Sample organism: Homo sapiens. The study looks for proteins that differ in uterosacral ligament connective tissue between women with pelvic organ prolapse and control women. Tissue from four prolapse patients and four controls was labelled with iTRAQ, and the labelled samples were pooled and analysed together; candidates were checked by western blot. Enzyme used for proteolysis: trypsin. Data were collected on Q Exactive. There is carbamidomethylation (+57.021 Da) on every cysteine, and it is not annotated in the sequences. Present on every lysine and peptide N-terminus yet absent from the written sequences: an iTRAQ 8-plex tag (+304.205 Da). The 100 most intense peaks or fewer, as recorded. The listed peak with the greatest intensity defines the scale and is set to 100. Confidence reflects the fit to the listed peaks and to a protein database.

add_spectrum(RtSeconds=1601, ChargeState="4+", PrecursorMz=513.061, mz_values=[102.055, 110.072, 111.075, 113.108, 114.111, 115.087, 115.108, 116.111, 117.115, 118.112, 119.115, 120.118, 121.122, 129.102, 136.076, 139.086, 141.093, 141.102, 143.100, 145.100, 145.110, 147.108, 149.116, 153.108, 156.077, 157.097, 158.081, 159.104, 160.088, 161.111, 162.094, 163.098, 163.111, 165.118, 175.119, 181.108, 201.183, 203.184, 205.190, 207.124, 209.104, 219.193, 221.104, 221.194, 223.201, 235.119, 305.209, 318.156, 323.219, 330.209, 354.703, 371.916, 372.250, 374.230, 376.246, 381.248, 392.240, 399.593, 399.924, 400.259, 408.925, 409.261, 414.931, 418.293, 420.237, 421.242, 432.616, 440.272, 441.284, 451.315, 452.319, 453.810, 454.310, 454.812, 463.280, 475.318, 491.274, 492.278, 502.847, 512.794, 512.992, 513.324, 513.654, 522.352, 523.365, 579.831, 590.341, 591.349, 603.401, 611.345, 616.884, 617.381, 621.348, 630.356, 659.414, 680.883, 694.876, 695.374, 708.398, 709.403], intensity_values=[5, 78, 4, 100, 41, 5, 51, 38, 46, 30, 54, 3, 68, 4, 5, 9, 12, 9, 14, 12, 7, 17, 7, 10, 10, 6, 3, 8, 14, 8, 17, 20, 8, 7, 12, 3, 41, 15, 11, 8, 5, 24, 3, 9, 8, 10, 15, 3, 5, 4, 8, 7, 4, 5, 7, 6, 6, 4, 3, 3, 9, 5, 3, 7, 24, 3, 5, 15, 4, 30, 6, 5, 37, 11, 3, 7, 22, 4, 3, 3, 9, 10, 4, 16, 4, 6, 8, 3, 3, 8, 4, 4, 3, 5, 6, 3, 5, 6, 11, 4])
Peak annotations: 110.072 imm H | 111.075 imm H iso1 | 113.108 reporter | 114.111 reporter | 115.108 reporter | 116.111 reporter | 117.115 reporter | 118.112 reporter | 119.115 reporter | 120.118 reporter | 121.122 reporter | 305.209 tag ion | 354.703 y3^2 | 381.248 b5^3 | 414.931 b6^3 | 418.293 b1 | 451.315 y1 | 452.319 y1 iso1 | 454.310 b3^2 | 454.812 b3^2 iso1 | 475.318 b2 | 502.847 b4^2 | 611.345 y2 | 708.398 y3 | 709.403 y3 iso1
Potential peptides:
* IGKPHTVPCK (very high)
Calculated monoisotopic mass: 2048.2333 Da
Backbone bonds with an ion: 9 of 9
Protein match: Small ribosomal subunit protein uS5 (RPS2, P15880)
Protein positions: 174-183
Observed mass: 2048.215 Da